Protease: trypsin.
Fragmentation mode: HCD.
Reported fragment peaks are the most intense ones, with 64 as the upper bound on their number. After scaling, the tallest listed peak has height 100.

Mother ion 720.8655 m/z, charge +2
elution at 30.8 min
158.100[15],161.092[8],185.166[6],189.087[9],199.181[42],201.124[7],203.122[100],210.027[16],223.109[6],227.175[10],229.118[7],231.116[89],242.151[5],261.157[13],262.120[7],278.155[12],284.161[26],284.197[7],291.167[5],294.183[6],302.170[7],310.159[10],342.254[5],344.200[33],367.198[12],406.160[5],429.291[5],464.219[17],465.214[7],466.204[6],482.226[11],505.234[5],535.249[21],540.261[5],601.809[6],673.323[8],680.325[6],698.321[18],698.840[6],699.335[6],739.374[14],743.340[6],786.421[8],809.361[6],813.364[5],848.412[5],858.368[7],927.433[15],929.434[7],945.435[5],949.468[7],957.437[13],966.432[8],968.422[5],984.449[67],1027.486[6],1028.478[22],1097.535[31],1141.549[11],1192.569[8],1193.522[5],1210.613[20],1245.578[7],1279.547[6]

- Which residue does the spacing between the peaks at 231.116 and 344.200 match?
  The spacing of 113.084 matches leucine or isoleucine (L/I), whose residue mass is 113.084.

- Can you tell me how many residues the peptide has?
  Number of residues: 13.

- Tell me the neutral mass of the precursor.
  Evaluating 2 × (m/z − 1.00728) gives 1439.716 Da.

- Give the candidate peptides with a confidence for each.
  1. MVILGTQYAGEMK (0.99)

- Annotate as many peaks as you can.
  internal-IL-28 199.18
a2 203.12
internal-IL 227.18
b2 231.12
y2 278.16
internal-ILG 284.20
b3 344.20
y4 464.22
y5 535.25
y10-18(2+) 540.26
y6 698.32
y7-17 809.36
y8 927.43
y9-18 966.43
y9 984.45
y10 1097.54
y11 1210.61

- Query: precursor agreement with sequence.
  Using the theoretical m/z of 720.8649, one obtains an error of +0.8 ppm.